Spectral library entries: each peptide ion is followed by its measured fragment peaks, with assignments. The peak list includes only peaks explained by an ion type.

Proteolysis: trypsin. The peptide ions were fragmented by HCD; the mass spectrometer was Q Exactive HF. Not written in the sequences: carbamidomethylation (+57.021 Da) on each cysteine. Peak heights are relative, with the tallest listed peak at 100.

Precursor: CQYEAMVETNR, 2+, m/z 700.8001
1112.499   100 "y9+"
289.095   50 "b2+"
820.398   48 "y7+"
949.434   43 "y8+"
749.360   39 "y6+"
133.043   22 "a1+"
519.250   22 "y4+"
618.314   21 "y5+"
452.156   19 "b3+"
272.068   16 "b2-NH3+"
136.075   11 "immonium Y"
271.085   10 "b2-H2O+"
691.803   10 "precursor-H2O++"
1223.531   10 "y10-NH3+"
390.205   8 "y3+"
692.290   7 "precursor-NH3++"
175.119   6 "y1+"
435.130   5 "b3-NH3+"
101.071   4 "immonium Q"
How sure: 99%

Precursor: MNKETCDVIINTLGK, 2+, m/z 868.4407
1233.633   100 "y11+"
129.102   89 "y1-H2O+"
204.134   78 "y2+"
746.399   75 "y13++ M+1"
1363.673   72 "y12+ M+1"
503.224   68 "b4+"
1362.670   65 "y12+"
532.307   60 "y5+"
745.891   59 "y13++"
857.546   48 "y8+"
1091.479   42 "b9+"
147.113   42 "y1+"
645.390   41 "y6+"
978.405   39 "b8+"
1132.581   36 "y10+"
418.262   33 "y4+"
317.218   31 "y3+"
758.476   31 "y7+"
859.419   22 "precursor-H2O++"
258.145   22 "KE internal"
How sure: 99%